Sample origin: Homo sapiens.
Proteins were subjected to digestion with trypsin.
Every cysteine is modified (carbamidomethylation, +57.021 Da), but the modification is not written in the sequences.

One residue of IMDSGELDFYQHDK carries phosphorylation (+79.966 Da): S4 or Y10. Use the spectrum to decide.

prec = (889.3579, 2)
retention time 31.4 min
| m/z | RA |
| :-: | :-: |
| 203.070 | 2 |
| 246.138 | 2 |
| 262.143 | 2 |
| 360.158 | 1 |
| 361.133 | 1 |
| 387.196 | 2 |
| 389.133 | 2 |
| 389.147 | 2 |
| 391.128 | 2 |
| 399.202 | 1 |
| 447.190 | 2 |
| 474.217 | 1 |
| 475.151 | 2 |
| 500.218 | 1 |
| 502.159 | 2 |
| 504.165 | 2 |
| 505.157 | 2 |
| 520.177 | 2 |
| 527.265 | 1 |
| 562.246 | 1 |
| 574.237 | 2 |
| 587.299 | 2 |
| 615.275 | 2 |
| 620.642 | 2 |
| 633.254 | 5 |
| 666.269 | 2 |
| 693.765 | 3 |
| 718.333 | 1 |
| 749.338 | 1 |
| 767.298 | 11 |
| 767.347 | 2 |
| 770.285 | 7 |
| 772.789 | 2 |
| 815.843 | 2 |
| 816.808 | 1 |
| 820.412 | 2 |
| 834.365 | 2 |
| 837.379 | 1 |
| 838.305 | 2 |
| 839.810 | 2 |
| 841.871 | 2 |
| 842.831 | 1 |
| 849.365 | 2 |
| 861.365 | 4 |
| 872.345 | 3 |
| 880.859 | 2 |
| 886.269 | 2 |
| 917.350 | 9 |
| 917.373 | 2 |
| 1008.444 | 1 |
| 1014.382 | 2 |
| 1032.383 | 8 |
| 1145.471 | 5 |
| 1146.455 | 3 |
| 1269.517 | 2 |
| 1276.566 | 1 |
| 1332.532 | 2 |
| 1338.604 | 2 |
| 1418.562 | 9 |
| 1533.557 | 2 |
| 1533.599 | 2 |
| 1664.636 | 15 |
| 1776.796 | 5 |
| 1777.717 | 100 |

IMDSGELDFY(+79.97)QHDK, modified at Y10. y5 at 770.285, y6 at 917.350 and y7 at 1032.383 can be explained by Y10 but not by S4.

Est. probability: 99%
Fragment assignments: 262.143 y2; 399.202 y3; 527.265 y4; 770.285 y5; 917.350 y6; 1032.383 y7; 1145.471 y8; 666.269 y10++; 1418.562 y11; 1533.599 y12; 767.298 y12++; 1664.636 y13; 360.158 b3; 447.190 b4; 633.254 b6; 861.365 b8; 1008.444 b9; 1014.382 y7-H2O; 880.859 precursor-NH3++; 1777.717 precursor; 389.133 int. DSGE; 391.128 int. MDSG